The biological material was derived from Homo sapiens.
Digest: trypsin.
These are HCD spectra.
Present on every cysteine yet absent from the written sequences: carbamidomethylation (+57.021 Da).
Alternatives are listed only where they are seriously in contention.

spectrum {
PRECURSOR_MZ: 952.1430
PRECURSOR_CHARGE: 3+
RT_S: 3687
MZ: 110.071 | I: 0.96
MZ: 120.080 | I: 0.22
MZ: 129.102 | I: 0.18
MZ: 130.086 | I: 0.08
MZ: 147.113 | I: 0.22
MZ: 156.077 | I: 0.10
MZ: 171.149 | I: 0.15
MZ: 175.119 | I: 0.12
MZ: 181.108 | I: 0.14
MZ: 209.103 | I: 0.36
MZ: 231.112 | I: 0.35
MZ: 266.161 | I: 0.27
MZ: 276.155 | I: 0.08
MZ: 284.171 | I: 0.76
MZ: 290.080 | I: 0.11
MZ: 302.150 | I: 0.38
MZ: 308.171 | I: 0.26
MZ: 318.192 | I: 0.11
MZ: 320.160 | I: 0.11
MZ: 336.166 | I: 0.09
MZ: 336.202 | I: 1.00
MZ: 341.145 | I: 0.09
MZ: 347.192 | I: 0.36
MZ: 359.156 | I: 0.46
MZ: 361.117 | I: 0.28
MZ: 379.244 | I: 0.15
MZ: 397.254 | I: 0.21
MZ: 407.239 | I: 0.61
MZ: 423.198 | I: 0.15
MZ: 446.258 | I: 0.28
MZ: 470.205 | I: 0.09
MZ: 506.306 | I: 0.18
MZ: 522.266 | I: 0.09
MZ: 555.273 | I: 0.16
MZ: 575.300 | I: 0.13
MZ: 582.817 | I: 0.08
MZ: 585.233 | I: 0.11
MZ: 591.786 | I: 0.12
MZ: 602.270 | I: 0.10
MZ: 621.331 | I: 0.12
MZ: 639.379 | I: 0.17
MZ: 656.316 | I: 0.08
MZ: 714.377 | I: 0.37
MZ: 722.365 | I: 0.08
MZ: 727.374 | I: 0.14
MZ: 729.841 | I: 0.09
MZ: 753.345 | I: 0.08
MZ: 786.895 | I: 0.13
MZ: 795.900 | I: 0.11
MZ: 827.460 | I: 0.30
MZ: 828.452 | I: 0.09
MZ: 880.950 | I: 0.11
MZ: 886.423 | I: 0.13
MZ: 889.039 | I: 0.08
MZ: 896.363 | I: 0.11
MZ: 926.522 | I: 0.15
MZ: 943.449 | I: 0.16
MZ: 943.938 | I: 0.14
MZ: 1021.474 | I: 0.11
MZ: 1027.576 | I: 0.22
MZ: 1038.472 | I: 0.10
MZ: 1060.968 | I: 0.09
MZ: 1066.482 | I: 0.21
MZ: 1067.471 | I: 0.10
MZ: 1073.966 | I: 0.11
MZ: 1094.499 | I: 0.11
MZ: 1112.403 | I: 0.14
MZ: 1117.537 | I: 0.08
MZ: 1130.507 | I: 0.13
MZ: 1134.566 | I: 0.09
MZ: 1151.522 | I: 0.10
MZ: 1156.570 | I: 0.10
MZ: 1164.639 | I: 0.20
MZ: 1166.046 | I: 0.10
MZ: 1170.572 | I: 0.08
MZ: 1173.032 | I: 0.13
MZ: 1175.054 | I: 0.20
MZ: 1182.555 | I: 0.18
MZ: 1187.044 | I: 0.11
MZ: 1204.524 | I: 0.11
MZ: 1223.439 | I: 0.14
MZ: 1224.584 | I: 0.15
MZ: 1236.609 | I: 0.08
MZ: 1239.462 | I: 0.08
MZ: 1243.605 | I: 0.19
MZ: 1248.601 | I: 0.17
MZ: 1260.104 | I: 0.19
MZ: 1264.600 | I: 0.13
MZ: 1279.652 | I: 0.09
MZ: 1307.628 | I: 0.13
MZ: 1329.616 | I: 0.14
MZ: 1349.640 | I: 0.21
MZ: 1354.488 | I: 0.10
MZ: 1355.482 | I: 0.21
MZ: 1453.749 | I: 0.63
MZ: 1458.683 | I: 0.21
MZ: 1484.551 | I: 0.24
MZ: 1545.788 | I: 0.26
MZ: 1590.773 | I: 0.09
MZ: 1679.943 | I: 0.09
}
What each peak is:
* 147.113 = y1
* 284.171 = y2
* 397.254 = y3
* 639.379 = y5
* 1156.570 = y10
* 1243.605 = y11
* 1453.749 = y13
* 727.374 = y13^2
* 1590.773 = y14
* 795.900 = y14^2
* 880.950 = y16^2
* 1117.537 = y21^2
* 1175.054 = y22^2
* 1224.584 = y23^2
* 1260.104 = y24^2
* 336.202 = b3
* 407.239 = b4
* 506.306 = b5
* 621.331 = b6
* 1094.499 = b11
* 1151.522 = b12
* 1264.600 = b13
* 1173.032 = b23^2
* 129.102 = y1-H2O
* 130.086 = y1-NH3
* 266.161 = y2-H2O
* 379.244 = y3-H2O
* 786.895 = y14-H2O^2
* 1166.046 = y22-H2O^2
* 318.192 = b3-H2O
* 171.149 = a2
* 1236.609 = a13
* 308.171 = int. VHA
* 359.156 = int. GTAE
* 423.198 = int. HAVD
* 110.071 = Imm-H
Match: VVHAVDGTAEN(deam)GIHPLSSSEVDELIHK
Match confidence: confident, 99%
Precursor error: -2.6 ppm
Matched intensity: 47%
Order not fixed by the main ion series: V1-H3, G7-N11, P15-L16, S18-D22